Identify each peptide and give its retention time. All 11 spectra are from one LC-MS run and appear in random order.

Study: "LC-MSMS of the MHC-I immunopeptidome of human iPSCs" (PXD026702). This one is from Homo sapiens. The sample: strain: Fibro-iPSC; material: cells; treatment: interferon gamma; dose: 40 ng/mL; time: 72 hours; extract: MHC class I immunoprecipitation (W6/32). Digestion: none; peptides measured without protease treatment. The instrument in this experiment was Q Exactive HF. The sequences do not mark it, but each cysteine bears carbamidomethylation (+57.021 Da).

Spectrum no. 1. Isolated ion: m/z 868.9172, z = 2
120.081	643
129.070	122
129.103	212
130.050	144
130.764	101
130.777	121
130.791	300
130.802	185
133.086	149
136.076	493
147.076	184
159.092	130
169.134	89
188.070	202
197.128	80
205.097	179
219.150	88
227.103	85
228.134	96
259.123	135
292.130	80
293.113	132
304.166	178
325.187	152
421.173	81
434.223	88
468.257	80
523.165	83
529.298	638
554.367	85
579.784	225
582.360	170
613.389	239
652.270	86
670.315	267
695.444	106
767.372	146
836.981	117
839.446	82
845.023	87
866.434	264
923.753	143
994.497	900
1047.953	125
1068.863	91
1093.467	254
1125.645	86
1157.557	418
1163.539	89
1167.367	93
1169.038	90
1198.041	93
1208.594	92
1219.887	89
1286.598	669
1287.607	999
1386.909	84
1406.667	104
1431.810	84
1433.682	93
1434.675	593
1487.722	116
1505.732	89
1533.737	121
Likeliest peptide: RVPDSDPVQYEFVW
Confidence: secure
Ions assigned:
| m/z | ion |
|---|---|
| 120.08 | imm. F |
| 136.08 | imm. Y |
| 159.09 | imm. W |
| 205.10 | y1 |
| 304.17 | y2 |
| 325.19 | int. PVQ |
| 421.17 | int. QYE |
| 468.26 | b4 |
| 670.32 | b6 |
| 767.37 | b7 |
| 866.43 | b8 |
| 994.50 | b9 |
| 1157.56 | b10 |
| 1286.60 | b11 |
| 1287.61 | b11 isotope |
| 1433.68 | b12 |
Eluted at 84.7 min

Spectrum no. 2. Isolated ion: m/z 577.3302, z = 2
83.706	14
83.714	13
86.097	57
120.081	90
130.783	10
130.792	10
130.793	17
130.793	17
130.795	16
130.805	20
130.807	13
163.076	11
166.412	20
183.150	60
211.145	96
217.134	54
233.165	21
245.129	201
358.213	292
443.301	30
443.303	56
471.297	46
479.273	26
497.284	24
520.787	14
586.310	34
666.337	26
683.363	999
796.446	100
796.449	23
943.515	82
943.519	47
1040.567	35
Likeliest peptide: LPFIPPQRW
Confidence: secure
Ions assigned:
| m/z | ion |
|---|---|
| 86.10 | imm. L/I |
| 120.08 | imm. F |
| 183.15 | a2 |
| 211.15 | b2 |
| 217.13 | int. PF-CO |
| 245.13 | int. PF |
| 358.21 | b3 |
| 443.30 | a4 |
| 471.30 | b4 |
| 479.27 | int. PPQR |
| 520.79 | y8++ |
| 586.31 | y4 |
| 666.34 | y5-NH3 |
| 683.36 | y5 |
| 796.45 | y6 |
| 943.52 | y7 |
| 1040.57 | y8 |
Eluted at 80.6 min

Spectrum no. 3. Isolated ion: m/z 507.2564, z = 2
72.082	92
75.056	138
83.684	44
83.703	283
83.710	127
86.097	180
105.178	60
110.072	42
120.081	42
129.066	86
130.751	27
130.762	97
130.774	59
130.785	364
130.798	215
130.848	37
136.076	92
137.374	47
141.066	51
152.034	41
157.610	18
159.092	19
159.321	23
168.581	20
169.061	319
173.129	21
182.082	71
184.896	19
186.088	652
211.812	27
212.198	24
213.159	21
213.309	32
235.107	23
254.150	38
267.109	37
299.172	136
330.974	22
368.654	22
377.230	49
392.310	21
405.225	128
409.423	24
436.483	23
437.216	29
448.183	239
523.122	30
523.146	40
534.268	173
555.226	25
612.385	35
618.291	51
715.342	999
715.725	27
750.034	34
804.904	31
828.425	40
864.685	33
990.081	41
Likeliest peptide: GQLPGLHEY
Confidence: secure
Ions assigned:
| m/z | ion |
|---|---|
| 86.10 | imm. L/I |
| 110.07 | imm. H |
| 136.08 | imm. Y |
| 169.06 | b2-NH3 |
| 182.08 | y1 |
| 186.09 | b2 |
| 267.11 | int. HE |
| 299.17 | b3 |
| 405.23 | int. PGLH |
| 437.22 | int. GLHE |
| 448.18 | y3 |
| 534.27 | int. PGLHE |
| 618.29 | y5 |
| 715.34 | y6 |
| 828.43 | y7 |
Eluted at 53.5 min

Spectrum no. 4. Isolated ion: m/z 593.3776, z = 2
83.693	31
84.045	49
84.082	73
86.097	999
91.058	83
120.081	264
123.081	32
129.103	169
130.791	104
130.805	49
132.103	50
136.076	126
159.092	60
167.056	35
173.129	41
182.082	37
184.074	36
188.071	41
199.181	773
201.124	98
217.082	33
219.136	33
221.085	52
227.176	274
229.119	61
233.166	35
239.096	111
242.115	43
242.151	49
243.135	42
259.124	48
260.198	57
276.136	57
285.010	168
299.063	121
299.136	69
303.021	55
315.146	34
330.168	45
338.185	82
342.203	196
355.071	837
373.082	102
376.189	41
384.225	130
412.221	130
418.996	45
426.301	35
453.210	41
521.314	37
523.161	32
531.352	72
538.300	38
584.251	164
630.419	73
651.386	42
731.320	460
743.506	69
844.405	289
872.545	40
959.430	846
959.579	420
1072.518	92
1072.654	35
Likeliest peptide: LLSEIVGTIKL
Confidence: secure
Ions assigned:
| m/z | ion |
|---|---|
| 84.05 | imm. E-H2O |
| 84.08 | imm. K-NH3 |
| 86.10 | imm. L/I |
| 132.10 | y1 |
| 199.18 | a2 |
| 227.18 | b2 |
| 260.20 | y2 |
| 330.17 | int. LSE |
| 342.20 | int. EIV |
| 531.35 | y5 |
| 630.42 | y6 |
| 743.51 | y7 |
| 872.55 | y8 |
| 959.58 | y9 |
| 1072.65 | y10 |
Eluted at 87.0 min

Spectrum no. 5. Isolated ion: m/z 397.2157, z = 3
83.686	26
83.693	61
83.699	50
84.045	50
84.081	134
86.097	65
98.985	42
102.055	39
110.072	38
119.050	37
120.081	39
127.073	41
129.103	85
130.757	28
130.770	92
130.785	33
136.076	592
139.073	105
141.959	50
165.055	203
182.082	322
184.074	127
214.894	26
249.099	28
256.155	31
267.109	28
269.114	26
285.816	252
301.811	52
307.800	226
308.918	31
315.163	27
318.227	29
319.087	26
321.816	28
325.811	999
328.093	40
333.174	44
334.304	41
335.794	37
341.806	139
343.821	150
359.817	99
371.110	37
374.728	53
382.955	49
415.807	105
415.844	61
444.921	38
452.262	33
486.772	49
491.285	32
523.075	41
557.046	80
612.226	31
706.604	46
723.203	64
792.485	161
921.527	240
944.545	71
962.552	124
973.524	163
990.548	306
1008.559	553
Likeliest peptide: KKRHLEESY
Confidence: probable
Ions assigned:
| m/z | ion |
|---|---|
| 84.05 | imm. E-H2O |
| 84.08 | imm. K-NH3 |
| 86.10 | imm. L/I |
| 102.06 | imm. E |
| 110.07 | imm. H |
| 129.10 | b2++ |
| 136.08 | imm. Y |
| 182.08 | y1 |
| 269.11 | y2 |
| 452.26 | b7-H2O++ |
| 792.49 | b6 |
| 921.53 | b7 |
| 990.55 | b8-H2O |
| 1008.56 | b8 |
Eluted at 19.0 min

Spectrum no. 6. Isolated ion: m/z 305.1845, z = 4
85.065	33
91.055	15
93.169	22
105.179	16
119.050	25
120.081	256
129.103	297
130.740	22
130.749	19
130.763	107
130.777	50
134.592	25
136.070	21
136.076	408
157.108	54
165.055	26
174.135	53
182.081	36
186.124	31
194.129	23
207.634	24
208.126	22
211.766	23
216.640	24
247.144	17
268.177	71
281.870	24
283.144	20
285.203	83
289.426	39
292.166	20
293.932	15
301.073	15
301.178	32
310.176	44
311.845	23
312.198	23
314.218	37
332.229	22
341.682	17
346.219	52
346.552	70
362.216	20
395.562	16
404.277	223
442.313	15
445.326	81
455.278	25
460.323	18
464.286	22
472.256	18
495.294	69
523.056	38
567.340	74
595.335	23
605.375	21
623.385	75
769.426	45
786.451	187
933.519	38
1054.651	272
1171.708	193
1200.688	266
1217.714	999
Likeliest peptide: RKFYKGKKY
Confidence: secure
Ions assigned:
| m/z | ion |
|---|---|
| 120.08 | imm. F |
| 134.59 | b2-NH3++ |
| 136.08 | imm. Y |
| 182.08 | y1 |
| 207.63 | b3-H2O++ |
| 208.13 | b3-NH3++ |
| 216.64 | b3++ |
| 268.18 | b2-NH3 |
| 285.20 | b2 |
| 292.17 | y2-H2O |
| 310.18 | y2 |
| 311.85 | y7+++ |
| 312.20 | y5++ |
| 314.22 | int. KGK |
| 346.22 | b8+++ |
| 362.22 | b5++ |
| 404.28 | a3 |
| 442.31 | int. KGKK |
| 495.29 | y4 |
| 567.34 | a4 |
| 595.34 | b4 |
| 623.39 | y5 |
| 769.43 | y6-NH3 |
| 786.45 | y6 |
| 933.52 | y7 |
| 1217.71 | prec |
Eluted at 14.9 min

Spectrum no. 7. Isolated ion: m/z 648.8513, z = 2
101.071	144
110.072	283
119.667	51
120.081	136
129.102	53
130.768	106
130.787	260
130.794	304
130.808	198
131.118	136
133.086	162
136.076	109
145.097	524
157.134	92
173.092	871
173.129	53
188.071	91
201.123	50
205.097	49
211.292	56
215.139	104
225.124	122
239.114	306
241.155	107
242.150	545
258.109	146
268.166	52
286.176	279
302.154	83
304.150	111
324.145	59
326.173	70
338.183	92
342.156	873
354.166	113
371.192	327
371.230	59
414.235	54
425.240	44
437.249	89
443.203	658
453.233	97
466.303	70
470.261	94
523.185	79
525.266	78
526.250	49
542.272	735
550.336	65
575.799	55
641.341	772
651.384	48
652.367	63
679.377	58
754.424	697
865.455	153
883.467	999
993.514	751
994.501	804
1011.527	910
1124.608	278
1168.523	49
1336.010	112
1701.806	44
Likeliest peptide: TAIQEIVVTHW
Confidence: secure
Ions assigned:
| m/z | ion |
|---|---|
| 101.07 | imm. Q |
| 110.07 | imm. H |
| 145.10 | a2 |
| 173.09 | b2 |
| 173.13 | int. VT-CO |
| 201.12 | int. VT |
| 205.10 | y1 |
| 239.11 | int. TH |
| 242.15 | int. IQ |
| 258.11 | int. QE |
| 268.17 | b3-H2O |
| 286.18 | b3 |
| 324.15 | y2-H2O |
| 338.18 | int. VTH |
| 342.16 | y2 |
| 371.19 | int. IQE |
| 414.24 | b4 |
| 437.25 | int. VVTH |
| 443.20 | y3 |
| 470.26 | int. QEIV |
| 525.27 | b5-H2O |
| 526.25 | b5-NH3 |
| 542.27 | y4 |
| 641.34 | y5 |
| 754.42 | y6 |
| 865.46 | y7-H2O |
| 883.47 | y7 |
| 993.51 | y8-H2O |
| 994.50 | y8-NH3 |
| 1011.53 | y8 |
| 1124.61 | y9 |
Eluted at 78.5 min

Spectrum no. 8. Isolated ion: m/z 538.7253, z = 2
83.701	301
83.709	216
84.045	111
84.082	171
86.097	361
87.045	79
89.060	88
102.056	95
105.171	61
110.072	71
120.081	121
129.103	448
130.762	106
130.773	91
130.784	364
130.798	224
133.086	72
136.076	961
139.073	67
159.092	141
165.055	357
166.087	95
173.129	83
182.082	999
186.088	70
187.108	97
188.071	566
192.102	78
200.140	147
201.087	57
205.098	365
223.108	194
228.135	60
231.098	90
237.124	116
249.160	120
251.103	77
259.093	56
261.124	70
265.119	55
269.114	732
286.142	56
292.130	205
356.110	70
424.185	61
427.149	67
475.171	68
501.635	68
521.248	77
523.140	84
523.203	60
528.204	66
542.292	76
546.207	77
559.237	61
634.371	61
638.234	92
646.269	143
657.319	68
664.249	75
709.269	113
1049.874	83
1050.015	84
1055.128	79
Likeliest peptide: YTEEDAVSY
Confidence: secure
Ions assigned:
| m/z | ion |
|---|---|
| 84.05 | imm. E-H2O |
| 102.06 | imm. E |
| 136.08 | imm. Y |
| 182.08 | y1 |
| 237.12 | a2 |
| 251.10 | y2-H2O |
| 265.12 | b2 |
| 269.11 | y2 |
| 286.14 | int. DAV |
| 475.17 | int. TEED |
| 523.20 | b4 |
| 638.23 | b5 |
| 709.27 | b6 |
Eluted at 43.3 min

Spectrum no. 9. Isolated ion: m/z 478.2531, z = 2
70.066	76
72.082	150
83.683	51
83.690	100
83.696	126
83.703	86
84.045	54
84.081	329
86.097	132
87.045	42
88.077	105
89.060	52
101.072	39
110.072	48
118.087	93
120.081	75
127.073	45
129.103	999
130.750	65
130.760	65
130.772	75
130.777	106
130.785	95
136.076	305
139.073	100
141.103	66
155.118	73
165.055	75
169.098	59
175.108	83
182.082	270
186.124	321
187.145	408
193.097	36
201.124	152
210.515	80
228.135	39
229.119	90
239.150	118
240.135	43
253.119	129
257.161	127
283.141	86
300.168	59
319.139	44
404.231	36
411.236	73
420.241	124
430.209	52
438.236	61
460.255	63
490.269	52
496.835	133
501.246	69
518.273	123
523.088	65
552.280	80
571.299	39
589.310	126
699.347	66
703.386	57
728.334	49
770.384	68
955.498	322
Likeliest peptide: GKAFNGKAY
Confidence: secure
Ions assigned:
| m/z | ion |
|---|---|
| 84.08 | imm. K-NH3 |
| 120.08 | imm. F |
| 136.08 | imm. Y |
| 169.10 | b2-NH3 |
| 182.08 | y1 |
| 186.12 | b2 |
| 239.15 | b3-H2O |
| 240.14 | b3-NH3 |
| 253.12 | y2 |
| 257.16 | b3 |
| 300.17 | int. NGK |
| 319.14 | int. FNG |
| 404.23 | b4 |
| 438.24 | y4 |
| 501.25 | b5-NH3 |
| 518.27 | b5 |
| 552.28 | y5 |
| 699.35 | y6 |
| 703.39 | b7 |
| 770.38 | y7 |
| 955.50 | prec |
Eluted at 28.5 min

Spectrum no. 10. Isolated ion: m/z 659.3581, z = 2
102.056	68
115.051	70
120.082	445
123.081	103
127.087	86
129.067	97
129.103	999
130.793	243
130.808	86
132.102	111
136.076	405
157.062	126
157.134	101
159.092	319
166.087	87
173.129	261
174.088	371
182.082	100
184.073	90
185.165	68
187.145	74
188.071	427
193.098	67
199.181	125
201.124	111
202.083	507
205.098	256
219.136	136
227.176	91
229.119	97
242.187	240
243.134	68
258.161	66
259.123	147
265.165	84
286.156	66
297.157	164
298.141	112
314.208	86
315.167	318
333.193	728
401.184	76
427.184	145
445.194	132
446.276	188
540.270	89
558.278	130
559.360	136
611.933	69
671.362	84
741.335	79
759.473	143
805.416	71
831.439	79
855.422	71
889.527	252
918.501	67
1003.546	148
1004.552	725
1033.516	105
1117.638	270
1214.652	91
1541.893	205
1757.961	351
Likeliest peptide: NSLDESILLKW
Confidence: secure
Ions assigned:
| m/z | ion |
|---|---|
| 102.06 | imm. E |
| 159.09 | imm. W |
| 174.09 | a2 |
| 184.07 | b2-H2O |
| 202.08 | b2 |
| 205.10 | y1 |
| 297.16 | b3-H2O |
| 298.14 | b3-NH3 |
| 314.21 | int. SIL |
| 315.17 | b3 |
| 333.19 | y2 |
| 445.19 | int. SLDE |
| 446.28 | y3 |
| 559.36 | y4 |
| 741.34 | b7-H2O |
| 759.47 | y6 |
| 1003.55 | y8 |
Eluted at 87.0 min

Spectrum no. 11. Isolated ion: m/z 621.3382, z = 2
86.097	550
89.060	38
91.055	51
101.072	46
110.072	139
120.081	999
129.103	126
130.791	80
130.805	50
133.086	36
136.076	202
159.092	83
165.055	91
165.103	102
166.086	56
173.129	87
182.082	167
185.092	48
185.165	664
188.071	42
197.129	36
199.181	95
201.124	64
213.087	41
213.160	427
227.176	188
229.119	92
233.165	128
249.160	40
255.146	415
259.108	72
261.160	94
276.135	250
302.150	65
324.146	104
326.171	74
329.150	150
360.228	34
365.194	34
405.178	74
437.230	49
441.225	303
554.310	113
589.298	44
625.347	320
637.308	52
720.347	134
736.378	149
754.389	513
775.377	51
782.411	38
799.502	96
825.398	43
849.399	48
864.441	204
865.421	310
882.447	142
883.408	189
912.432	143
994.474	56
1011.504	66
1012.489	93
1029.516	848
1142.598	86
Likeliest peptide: VLFQEALWHV
Confidence: secure
Ions assigned:
| m/z | ion |
|---|---|
| 86.10 | imm. L/I |
| 101.07 | imm. Q |
| 110.07 | imm. H |
| 120.08 | imm. F |
| 159.09 | imm. W |
| 185.17 | a2 |
| 213.16 | b2 |
| 233.17 | int. LF-CO |
| 255.15 | y2 |
| 261.16 | int. LF |
| 276.14 | int. FQ |
| 324.15 | int. WH |
| 360.23 | b3 |
| 405.18 | int. FQE |
| 437.23 | int. LWH |
| 441.23 | y3 |
| 554.31 | y4 |
| 625.35 | y5 |
| 736.38 | y6-H2O |
| 754.39 | y6 |
| 864.44 | y7-H2O |
| 865.42 | y7-NH3 |
| 882.45 | y7 |
| 1011.50 | y8-H2O |
| 1012.49 | y8-NH3 |
| 1029.52 | y8 |
| 1142.60 | y9 |
Eluted at 89.0 min